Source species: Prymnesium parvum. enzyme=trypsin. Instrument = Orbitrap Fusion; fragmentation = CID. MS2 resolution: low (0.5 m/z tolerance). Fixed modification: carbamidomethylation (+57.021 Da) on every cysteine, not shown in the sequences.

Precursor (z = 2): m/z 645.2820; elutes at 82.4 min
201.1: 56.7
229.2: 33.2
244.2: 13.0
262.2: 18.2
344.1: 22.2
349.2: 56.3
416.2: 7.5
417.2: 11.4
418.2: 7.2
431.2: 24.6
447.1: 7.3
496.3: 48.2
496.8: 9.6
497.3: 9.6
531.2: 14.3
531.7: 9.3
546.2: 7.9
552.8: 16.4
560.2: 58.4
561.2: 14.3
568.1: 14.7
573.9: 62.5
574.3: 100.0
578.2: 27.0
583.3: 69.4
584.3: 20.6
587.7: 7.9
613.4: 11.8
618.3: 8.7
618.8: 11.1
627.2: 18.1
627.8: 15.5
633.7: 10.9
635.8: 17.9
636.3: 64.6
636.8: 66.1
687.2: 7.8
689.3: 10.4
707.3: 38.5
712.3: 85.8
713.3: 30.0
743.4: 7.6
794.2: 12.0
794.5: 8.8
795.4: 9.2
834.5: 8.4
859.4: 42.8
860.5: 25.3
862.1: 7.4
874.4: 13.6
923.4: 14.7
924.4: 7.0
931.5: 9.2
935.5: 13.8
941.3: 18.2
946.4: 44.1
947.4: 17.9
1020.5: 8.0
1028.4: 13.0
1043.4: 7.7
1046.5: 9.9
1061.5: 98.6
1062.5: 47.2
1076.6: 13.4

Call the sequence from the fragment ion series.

The precursor appears at m/z 645.2820 with charge 2+; its neutral mass is 1288.549 Da.

Start at 19.018 (water plus a proton) and follow the y series from the C-terminus:
y2 262.2: +243.2 = a gap (could be D + K/Q, or E + N, or G + W, or R + S, in either order)
y3 349.2: +87.0 = S
y4 496.3: +147.1 = F
y5 583.3: +87.0 = S
y6 712.3: +129.0 = E
y7 859.4: +147.1 = F
y8 946.4: +87.0 = S
y9 1061.5: +115.1 = D
Intact peptide (MH+) less the final y ion: 228.1 = a gap (could be D + L/I, or E + V, or M + P, or N + N, in either order)

b series, read from the N-terminus, starting from a proton (1.007):
b2 229.2: +228.2 = a gap (could be D + L/I, or E + V, or M + P, or N + N, in either order)
b3 344.1: +114.9 = D
b4 431.2: +87.1 = S
b5 578.2: +147.0 = F
b6 707.3: +129.1 = E
b8 941.3: +234.0 = a gap (could be A + Y, or F + S, or H + P, or M(+15.99) + S, in either order)
b9 1028.4: +87.1 = S
What is left from the last b ion to MH+ less water: 243.1 = a gap (could be D + K/Q, or E + N, or G + W, or R + S, in either order)

Putting the steps together: (228.2 Da)DSFESFS(243.2 Da). This is not a full sequence.

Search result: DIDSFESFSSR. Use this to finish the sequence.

DI weighs 228.111, for the gap of 228.2.
SR weighs 243.133, for the gap of 243.2.
Total: 1288.557 Da calculated, 1288.549 Da from the precursor.

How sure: 0.99
Identified fragments:
262.2 y2
349.2 y3
496.3 y4
583.3 y5
712.3 y6
859.4 y7
946.4 y8
1061.5 y9
531.2 y9++
587.7 y10++
229.2 b2
344.1 b3
431.2 b4
578.2 b5
707.3 b6
941.3 b8
1028.4 b9
244.2 y2-H2O
1043.4 y9-H2O
689.3 b6-H2O
923.4 b8-H2O
201.1 a2
636.3 precursor-H2O++
584.3 y5 13C
713.3 y6 13C
860.5 y7 13C
947.4 y8 13C
1062.5 y9 13C